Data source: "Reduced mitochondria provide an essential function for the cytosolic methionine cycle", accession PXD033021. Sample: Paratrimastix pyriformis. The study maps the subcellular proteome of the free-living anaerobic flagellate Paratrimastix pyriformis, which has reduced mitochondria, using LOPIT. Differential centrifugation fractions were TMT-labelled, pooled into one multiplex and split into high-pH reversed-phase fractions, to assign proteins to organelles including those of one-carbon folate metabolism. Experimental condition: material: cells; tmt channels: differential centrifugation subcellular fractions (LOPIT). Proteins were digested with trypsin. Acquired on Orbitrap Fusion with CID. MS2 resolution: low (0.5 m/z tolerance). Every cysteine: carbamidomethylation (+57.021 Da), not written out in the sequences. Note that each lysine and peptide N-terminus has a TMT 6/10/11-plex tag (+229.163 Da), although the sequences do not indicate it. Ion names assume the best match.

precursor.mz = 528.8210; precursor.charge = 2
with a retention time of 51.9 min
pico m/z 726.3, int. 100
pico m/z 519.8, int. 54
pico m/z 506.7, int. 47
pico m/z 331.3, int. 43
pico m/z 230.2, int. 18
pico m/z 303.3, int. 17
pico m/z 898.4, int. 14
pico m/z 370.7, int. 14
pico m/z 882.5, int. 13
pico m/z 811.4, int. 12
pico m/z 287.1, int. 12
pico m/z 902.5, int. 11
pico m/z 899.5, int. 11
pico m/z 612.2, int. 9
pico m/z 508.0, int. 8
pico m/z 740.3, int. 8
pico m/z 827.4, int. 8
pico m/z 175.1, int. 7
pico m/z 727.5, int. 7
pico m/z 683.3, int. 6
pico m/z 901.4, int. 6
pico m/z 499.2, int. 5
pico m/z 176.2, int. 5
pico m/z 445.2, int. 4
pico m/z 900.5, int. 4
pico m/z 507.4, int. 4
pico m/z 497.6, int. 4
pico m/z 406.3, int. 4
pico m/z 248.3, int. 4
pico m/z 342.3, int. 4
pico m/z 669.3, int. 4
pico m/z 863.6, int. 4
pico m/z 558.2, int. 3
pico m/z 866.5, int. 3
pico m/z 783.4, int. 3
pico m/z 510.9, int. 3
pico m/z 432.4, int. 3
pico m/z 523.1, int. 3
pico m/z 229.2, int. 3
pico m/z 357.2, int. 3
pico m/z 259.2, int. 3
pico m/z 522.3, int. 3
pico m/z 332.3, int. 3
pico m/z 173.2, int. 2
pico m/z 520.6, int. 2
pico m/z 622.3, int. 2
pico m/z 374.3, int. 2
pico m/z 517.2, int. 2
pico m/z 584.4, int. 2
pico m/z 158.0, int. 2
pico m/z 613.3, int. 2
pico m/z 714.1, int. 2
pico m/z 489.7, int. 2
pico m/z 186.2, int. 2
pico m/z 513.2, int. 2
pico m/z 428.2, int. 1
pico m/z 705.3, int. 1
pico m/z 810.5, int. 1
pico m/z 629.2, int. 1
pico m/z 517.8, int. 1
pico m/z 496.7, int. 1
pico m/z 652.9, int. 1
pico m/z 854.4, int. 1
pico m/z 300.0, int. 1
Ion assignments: y(1)+ 175.1; y(2)-NH3+ 229.2; a(1)+ 303.3; b(1)+ 331.3; y(4)-NH3+ 357.2; y(4)+ 374.3; y(5)+ 445.2; b(3)+ 499.2; prec-H2O++ 519.8; y(6)+ 558.2; b(4)+ or y(7)-NH3+ 612.2; b(5)+ 683.3; y(8)+ 726.3; y(8)+ 13C 727.5; b(6)+ 740.3; a(7)+ 783.4; b(7)+ 811.4; b(8)+ 882.5
Candidate: TPALAGAAR
How sure: near certain
PTMs: only the fixed ones
Chemical formula: C43[13C]4H82N13[15N]O13
Monoisotopic mass: 1055.6290 Da
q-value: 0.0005
From protein: alpha-1,6-mannosyl-glycoprotein 6-beta-N-acetylglucosaminyltransferase (PAPYR_1100, A0ABQ8UUD4)
Taxon: Paratrimastix pyriformis